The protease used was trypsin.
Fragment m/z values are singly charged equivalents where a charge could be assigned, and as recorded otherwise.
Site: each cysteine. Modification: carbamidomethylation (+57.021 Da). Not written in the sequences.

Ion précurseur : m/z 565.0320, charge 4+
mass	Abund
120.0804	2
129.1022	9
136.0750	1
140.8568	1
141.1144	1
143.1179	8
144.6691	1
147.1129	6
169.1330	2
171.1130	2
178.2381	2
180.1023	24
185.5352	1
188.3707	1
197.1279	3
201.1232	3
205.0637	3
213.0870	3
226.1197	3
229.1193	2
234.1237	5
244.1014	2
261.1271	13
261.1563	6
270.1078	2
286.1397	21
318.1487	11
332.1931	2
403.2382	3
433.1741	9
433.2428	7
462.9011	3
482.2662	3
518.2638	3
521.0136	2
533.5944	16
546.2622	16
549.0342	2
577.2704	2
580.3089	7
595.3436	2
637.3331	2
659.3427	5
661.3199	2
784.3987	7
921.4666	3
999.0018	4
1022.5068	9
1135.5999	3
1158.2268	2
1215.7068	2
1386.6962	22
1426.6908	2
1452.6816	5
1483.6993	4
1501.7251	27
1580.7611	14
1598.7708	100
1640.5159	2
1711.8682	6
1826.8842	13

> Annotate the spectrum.
147.1129: y1, 261.1563: y2, 332.1931: y3, 433.2428: y4, 580.3089: y5, 784.3987: y7, 921.4666: y8, 1022.5068: y9, 1135.5999: y10, 1386.6962: y13, 462.9011: y13^3, 1501.7251: y14, 1598.7708: y15, 533.5944: y15^3, 1711.8682: y16, 1826.8842: y17, 261.1271: b2, 318.1487: b3, 546.2622: b5, 659.3427: b6, 129.1022: y1-H2O, 1483.6993: y14-H2O, 1580.7611: y15-H2O, 197.1279: b2-CH4SO, 595.3436: b6-CH4SO, 518.2638: a5, 549.0342: p-CH4SO^4, 143.1179: int GL-CO, 171.1130: int GL, 201.1232: int LD-CO, 205.0637: int M[Oxidation]G, 213.0870: int PD, 229.1193: int LD, 270.1078: int PDG, 286.1397: int GLD, 433.1741: int M[Oxidation]GLD, 577.2704: int PDGGHL, 120.0804: imm(F)

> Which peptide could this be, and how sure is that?
IM[Oxidation]GLDLPDGGHLTHGFFTANK (99%)

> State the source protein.
Serine hydroxymethyltransferase (LOC113491873, A0A7E5V9B9, Trichoplusia ni), residues 173 to 193.

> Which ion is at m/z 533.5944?
At m/z 533.5944: y15^3, corresponding to the last 15 residues (PDGGHLTHGFFTANK), charge 3+.

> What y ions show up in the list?
y1, y2, y3, y4, y5, y7, y8, y9, y10, y13, y14, y15, y16 and y17.